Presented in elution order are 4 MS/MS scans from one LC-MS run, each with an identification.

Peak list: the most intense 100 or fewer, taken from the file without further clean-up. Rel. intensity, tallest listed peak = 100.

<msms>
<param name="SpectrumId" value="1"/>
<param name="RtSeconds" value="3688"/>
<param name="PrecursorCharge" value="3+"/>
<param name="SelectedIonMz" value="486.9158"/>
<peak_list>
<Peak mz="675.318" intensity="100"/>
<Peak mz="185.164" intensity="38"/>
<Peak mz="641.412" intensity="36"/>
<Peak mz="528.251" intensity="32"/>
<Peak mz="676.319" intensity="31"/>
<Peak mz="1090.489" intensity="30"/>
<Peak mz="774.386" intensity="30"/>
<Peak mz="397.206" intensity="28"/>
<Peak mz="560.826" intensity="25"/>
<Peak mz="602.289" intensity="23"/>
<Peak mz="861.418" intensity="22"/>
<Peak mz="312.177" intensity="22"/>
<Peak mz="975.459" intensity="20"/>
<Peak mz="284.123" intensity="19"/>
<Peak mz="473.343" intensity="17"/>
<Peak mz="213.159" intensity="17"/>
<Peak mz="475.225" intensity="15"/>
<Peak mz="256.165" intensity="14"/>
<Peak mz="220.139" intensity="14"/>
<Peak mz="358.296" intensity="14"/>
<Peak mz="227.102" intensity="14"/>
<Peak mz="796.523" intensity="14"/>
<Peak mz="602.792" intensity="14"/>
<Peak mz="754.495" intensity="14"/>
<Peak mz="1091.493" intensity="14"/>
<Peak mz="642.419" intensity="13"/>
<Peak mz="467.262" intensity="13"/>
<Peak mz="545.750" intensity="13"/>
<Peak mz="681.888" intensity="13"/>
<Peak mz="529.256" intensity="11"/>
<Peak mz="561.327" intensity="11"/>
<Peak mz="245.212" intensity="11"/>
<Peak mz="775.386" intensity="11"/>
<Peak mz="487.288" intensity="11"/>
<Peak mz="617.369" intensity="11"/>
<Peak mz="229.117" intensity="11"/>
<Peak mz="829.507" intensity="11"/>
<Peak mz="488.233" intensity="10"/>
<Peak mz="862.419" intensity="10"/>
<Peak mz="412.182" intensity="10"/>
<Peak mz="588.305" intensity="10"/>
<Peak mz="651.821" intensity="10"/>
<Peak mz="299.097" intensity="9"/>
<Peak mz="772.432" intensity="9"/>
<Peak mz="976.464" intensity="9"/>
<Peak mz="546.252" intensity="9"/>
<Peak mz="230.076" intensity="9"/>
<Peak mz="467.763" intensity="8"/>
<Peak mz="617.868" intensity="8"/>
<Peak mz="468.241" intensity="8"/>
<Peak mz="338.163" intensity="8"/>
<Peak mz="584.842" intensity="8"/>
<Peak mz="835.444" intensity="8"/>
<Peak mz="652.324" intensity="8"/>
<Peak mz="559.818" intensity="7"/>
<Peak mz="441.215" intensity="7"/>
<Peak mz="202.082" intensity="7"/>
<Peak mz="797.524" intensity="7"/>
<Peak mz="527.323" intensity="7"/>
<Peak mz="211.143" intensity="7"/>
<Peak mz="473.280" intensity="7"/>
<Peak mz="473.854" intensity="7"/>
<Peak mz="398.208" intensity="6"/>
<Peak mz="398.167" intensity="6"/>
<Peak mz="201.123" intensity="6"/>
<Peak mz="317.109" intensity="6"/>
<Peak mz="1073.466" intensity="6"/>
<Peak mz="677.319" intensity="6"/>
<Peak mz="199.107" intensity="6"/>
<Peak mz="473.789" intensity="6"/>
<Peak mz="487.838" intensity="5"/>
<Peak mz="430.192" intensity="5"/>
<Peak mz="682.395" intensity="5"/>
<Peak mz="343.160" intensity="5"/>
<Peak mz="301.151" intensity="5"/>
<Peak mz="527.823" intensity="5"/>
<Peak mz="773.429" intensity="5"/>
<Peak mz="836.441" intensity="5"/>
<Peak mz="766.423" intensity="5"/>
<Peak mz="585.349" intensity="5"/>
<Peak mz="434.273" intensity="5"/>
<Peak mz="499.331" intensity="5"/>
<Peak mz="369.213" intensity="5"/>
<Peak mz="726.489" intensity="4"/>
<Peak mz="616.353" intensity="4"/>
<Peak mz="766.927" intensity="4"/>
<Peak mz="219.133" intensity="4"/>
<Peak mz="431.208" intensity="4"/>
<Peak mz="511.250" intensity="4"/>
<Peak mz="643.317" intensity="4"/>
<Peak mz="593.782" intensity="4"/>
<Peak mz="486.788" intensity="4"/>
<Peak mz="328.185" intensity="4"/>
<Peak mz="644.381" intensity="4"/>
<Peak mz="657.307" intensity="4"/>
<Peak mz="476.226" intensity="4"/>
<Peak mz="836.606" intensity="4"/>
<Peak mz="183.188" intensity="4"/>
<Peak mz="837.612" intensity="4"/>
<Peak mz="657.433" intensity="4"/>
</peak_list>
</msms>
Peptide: (carb)-IVLDNSVFSEHR
Estimated confidence: high, 99%
Backbone bonds with an ion: 10 of 11
What each peak is: 256.165 [b2]; 299.097 [int(DNS-H2O)]; 301.151 [int(NSV)]; 312.177 [y2]; 317.109 [int(DNS)]; 328.185 [int(VLD)]; 338.163 [y5^2]; 343.160 [int(LDN)]; 430.192 [int(LDNS)]; 431.208 [y7^2]; 441.215 [y3]; 528.251 [y4]; 529.256 [y4 M+1]; 545.750 [y9^2]; 546.252 [y9^2 M+1]; 602.289 [y10^2]; 602.792 [y10^2 M+1]; 651.821 [y11^2]; 652.324 [y11^2 M+1]; 657.307 [y5-H2O]; 675.318 [y5]; 676.319 [y5 M+1]; 677.319 [y5 M+2]; 774.386 [y6]; 775.386 [y6 M+1]; 861.418 [y7]; 862.419 [y7 M+1]; 975.459 [y8]; 976.464 [y8 M+1]; 1073.466 [y9-NH3]; 1090.489 [y9]; 1091.493 [y9 M+1]

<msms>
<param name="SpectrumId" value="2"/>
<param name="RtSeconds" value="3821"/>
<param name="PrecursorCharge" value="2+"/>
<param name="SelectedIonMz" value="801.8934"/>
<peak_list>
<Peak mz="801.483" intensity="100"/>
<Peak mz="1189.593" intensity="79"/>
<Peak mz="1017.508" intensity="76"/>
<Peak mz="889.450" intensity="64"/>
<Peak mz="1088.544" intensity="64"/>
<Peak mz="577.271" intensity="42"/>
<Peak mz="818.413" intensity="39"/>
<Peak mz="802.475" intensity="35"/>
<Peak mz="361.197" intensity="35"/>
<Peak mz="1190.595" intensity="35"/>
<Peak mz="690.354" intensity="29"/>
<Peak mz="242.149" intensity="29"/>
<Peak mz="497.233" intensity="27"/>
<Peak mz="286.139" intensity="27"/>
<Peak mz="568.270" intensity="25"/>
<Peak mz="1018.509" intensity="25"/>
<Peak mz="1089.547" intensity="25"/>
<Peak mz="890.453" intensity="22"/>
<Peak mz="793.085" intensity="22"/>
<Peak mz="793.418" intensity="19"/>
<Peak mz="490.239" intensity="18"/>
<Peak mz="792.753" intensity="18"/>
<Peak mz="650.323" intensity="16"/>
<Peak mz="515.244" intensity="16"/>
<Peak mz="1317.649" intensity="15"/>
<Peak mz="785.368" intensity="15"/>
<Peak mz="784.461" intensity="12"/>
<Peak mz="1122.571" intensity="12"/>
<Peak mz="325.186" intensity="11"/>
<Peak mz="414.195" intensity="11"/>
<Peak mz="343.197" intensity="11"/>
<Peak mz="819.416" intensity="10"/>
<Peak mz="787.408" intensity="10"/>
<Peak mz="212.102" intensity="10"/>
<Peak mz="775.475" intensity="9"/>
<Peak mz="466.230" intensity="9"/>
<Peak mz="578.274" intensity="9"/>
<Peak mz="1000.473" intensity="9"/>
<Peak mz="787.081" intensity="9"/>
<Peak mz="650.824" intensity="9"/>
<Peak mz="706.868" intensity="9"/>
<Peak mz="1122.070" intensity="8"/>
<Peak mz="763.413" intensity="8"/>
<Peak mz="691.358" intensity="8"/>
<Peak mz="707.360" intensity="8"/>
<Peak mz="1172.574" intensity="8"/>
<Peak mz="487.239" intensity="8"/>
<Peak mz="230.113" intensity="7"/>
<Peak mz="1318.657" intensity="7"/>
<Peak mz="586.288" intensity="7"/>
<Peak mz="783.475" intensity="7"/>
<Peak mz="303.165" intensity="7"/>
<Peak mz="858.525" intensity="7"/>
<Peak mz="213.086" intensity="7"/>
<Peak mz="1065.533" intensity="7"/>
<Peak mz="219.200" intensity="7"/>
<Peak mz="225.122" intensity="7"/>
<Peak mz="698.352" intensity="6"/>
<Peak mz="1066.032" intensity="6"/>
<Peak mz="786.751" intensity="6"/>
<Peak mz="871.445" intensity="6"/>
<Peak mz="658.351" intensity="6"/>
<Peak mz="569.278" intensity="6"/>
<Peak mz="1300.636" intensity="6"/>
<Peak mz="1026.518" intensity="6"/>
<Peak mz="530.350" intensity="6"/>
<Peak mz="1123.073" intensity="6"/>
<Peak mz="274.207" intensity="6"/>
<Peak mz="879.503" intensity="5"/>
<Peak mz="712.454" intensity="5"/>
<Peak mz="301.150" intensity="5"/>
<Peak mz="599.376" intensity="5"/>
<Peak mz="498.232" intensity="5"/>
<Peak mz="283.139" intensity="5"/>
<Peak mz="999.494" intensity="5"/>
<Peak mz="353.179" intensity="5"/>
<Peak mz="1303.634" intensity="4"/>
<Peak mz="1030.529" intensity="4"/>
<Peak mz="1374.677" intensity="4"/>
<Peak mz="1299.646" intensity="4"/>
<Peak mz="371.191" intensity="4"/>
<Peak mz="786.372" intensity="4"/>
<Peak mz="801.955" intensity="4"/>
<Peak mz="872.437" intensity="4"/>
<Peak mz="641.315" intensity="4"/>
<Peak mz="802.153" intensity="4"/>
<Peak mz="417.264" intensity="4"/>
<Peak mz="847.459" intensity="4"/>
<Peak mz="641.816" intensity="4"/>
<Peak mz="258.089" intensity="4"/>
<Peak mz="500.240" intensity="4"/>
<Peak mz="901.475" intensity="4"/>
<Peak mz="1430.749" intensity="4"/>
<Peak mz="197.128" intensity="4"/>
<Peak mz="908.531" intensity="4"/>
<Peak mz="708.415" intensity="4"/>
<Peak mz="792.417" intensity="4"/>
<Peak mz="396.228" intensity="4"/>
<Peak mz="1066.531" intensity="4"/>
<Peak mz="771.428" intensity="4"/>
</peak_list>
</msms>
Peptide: (carb)-ELQTAQAQLSEWR
Estimated confidence: high, 99%
Backbone bonds with an ion: 10 of 12
What each peak is: 212.102 [int(QT-H2O)]; 230.113 [int(QT)]; 242.149 [int(LQ)]; 283.139 [int(QTA-H2O)]; 286.139 [b2]; 301.150 [int(QTA)]; 325.186 [int(LQT-H2O)]; 343.197 [int(LQT)]; 361.197 [y2]; 414.195 [b3]; 490.239 [y3]; 497.233 [b4-H2O]; 498.232 [b4-H2O M+1]; 515.244 [b4]; 568.270 [b5-H2O]; 569.278 [b5-H2O M+1]; 577.271 [y4]; 578.274 [y4 M+1]; 650.323 [y11-H2O^2]; 650.824 [y11-H2O^2 M+1]; 690.354 [y5]; 691.358 [y5 M+1]; 706.868 [y12-H2O^2]; 707.360 [y12-NH3^2]; 785.368 [b7]; 786.372 [b7 M+1]; 818.413 [y6]; 819.416 [y6 M+1]; 871.445 [y7-H2O]; 889.450 [y7]; 890.453 [y7 M+1]; 999.494 [y8-H2O]; 1000.473 [y8-NH3]; 1017.508 [y8]; 1018.509 [y8 M+1]; 1026.518 [b9]; 1088.544 [y9]; 1089.547 [y9 M+1]; 1172.574 [y10-NH3]; 1189.593 [y10]; 1190.595 [y10 M+1]; 1299.646 [y11-H2O]; 1317.649 [y11]; 1318.657 [y11 M+1]

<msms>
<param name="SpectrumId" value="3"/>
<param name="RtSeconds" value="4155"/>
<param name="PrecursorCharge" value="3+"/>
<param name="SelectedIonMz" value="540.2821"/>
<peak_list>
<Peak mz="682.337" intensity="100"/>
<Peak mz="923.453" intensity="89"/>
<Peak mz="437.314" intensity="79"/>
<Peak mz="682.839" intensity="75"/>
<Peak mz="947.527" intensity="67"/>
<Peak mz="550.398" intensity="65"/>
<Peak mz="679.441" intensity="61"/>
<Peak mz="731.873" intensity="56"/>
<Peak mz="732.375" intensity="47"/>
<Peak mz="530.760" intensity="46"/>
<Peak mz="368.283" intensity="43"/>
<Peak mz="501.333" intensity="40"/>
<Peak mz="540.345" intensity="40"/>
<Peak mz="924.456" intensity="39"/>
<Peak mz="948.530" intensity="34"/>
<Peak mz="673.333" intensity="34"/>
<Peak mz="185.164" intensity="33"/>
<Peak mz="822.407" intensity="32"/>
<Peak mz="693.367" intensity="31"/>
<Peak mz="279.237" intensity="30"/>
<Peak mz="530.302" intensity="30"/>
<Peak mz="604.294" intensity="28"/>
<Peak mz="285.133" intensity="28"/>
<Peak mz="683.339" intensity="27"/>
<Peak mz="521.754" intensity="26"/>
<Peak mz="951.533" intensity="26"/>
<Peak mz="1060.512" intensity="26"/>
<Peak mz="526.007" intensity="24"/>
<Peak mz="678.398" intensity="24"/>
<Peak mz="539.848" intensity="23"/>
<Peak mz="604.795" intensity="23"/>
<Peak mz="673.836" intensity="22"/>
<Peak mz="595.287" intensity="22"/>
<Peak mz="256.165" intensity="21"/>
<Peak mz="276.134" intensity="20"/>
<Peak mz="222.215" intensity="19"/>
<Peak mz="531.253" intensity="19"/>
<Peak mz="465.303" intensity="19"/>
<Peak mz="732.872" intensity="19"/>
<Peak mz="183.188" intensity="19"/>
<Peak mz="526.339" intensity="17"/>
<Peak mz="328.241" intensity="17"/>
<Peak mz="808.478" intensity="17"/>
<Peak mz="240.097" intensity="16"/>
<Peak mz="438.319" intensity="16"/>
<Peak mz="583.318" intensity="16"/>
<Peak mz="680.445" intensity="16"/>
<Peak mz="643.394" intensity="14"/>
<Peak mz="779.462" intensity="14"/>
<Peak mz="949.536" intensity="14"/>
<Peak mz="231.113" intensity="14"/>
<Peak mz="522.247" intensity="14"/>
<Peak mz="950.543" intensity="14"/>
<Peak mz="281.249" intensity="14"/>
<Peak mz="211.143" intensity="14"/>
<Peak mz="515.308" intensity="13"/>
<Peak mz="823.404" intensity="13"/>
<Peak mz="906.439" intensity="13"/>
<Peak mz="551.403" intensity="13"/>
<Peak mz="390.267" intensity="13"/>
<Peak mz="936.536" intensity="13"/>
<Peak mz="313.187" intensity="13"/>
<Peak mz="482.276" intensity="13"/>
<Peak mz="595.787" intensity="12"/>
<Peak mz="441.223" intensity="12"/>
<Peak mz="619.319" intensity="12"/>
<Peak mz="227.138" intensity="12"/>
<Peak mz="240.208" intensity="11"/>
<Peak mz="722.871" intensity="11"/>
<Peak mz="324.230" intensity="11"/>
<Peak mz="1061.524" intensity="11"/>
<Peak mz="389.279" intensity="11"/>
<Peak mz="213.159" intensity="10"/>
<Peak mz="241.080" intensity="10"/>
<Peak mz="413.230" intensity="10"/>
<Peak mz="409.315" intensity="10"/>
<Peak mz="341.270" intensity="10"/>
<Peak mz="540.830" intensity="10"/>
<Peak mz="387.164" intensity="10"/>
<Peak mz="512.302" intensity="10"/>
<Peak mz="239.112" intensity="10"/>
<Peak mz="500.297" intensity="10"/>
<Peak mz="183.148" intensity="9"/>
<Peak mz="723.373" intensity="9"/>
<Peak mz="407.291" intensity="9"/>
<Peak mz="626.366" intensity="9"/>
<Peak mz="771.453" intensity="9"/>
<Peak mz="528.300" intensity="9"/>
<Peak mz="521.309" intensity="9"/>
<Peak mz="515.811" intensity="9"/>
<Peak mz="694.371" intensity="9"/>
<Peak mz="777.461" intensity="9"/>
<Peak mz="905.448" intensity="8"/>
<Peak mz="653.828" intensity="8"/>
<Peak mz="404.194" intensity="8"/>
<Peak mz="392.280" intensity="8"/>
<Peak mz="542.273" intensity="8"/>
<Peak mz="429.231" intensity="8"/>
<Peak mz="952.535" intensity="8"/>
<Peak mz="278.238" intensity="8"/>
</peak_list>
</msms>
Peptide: (carb)-LVGVFHTEYGALNR
Estimated confidence: high, 99%
Backbone bonds with an ion: 9 of 13
What each peak is: 256.165 [b2]; 313.187 [b3]; 441.223 [int(GVFH)]; 521.754 [y9-H2O^2]; 522.247 [y9-NH3^2]; 530.302 [y5]; 530.760 [y9^2]; 595.287 [y10-H2O^2]; 595.787 [y10-H2O^2 M+1]; 604.294 [y10^2]; 604.795 [y10^2 M+1]; 653.828 [y11^2]; 673.333 [y12-H2O^2]; 673.836 [y12-H2O^2 M+1]; 682.337 [y12^2]; 682.839 [y12^2 M+1]; 683.339 [y12^2 M+2]; 693.367 [y6]; 694.371 [y6 M+1]; 731.873 [y13^2]; 732.375 [y13^2 M+1]; 732.872 [y13^2 M+2]; 822.407 [y7]; 823.404 [y7 M+1]; 905.448 [y8-H2O]; 923.453 [y8]; 924.456 [y8 M+1]; 1060.512 [y9]; 1061.524 [y9 M+1]

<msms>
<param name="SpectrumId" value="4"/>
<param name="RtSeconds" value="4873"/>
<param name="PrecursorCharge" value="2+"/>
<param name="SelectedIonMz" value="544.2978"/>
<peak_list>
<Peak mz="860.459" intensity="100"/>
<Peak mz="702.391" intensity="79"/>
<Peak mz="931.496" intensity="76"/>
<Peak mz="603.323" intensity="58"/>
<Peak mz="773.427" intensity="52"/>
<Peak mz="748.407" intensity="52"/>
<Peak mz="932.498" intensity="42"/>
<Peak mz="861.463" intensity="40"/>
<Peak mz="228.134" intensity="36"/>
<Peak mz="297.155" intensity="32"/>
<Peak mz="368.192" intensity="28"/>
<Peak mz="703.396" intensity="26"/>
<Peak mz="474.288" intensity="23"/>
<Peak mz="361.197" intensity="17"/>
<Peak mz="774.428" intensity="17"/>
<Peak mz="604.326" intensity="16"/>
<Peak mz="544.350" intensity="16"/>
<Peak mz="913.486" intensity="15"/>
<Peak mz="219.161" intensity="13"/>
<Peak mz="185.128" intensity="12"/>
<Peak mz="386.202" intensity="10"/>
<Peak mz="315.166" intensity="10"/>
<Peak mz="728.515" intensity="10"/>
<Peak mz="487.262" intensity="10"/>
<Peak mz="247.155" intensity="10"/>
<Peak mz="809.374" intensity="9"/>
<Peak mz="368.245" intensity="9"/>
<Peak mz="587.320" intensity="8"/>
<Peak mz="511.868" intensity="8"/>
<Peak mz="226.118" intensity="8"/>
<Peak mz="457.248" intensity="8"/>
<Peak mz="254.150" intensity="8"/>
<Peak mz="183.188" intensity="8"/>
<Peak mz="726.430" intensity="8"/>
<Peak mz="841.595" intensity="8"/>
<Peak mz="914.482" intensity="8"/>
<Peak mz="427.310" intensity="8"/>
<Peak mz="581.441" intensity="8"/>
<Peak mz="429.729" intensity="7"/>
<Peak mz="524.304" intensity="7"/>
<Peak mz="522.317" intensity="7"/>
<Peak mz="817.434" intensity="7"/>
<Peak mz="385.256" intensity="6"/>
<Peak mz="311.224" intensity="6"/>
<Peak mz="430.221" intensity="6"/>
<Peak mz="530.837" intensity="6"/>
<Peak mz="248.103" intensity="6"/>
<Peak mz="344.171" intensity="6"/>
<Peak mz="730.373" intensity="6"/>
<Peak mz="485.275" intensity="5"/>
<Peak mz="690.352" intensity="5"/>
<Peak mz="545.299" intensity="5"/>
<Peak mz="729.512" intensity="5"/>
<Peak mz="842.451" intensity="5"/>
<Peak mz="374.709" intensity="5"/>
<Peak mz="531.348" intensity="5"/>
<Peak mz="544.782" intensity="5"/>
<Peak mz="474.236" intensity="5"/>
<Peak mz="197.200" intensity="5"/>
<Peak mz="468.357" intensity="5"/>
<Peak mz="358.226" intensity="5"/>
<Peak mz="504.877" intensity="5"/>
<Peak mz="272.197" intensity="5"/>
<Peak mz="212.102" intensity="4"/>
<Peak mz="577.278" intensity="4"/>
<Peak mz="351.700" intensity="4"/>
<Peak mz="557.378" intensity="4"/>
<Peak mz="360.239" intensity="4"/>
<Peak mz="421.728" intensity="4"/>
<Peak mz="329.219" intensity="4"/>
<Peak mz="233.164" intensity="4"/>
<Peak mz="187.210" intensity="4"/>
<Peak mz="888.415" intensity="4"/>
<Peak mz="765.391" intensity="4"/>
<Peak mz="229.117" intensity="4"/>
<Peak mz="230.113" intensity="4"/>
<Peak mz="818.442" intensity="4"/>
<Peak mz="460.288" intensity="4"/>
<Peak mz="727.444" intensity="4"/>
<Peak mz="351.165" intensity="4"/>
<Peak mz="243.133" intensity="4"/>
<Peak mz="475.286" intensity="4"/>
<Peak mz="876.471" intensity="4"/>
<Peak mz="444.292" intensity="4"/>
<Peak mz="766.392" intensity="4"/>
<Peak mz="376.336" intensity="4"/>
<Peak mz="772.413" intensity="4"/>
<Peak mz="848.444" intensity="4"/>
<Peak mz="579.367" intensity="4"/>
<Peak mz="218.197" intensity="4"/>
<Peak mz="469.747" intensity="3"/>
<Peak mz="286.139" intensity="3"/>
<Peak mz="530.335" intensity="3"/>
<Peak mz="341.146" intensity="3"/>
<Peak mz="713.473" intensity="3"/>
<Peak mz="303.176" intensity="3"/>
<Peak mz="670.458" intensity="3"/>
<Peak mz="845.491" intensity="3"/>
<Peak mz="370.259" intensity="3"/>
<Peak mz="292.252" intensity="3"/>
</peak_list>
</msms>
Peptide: (carb)-LASAVELWR
Estimated confidence: high, 99%
Backbone bonds with an ion: 6 of 8
What each peak is: 212.102 [int(ASA-H2O)]; 228.134 [b2]; 229.117 [int(VE)]; 230.113 [int(ASA)]; 243.133 [int(EL)]; 297.155 [b3-H2O]; 315.166 [b3]; 344.171 [y2-NH3]; 351.700 [y5^2]; 361.197 [y2]; 368.192 [b4-H2O]; 386.202 [b4]; 421.728 [y7-H2O^2]; 485.275 [b5]; 603.323 [y4]; 604.326 [y4 M+1]; 702.391 [y5]; 703.396 [y5 M+1]; 773.427 [y6]; 774.428 [y6 M+1]; 842.451 [y7-H2O]; 860.459 [y7]; 861.463 [y7 M+1]; 931.496 [y8]; 932.498 [y8 M+1]

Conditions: Organism(s): Homo sapiens. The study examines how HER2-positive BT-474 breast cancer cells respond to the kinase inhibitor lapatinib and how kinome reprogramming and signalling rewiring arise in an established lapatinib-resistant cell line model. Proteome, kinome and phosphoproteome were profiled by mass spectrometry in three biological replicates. Proteins were digested with trypsin. The method of fragmentation was HCD.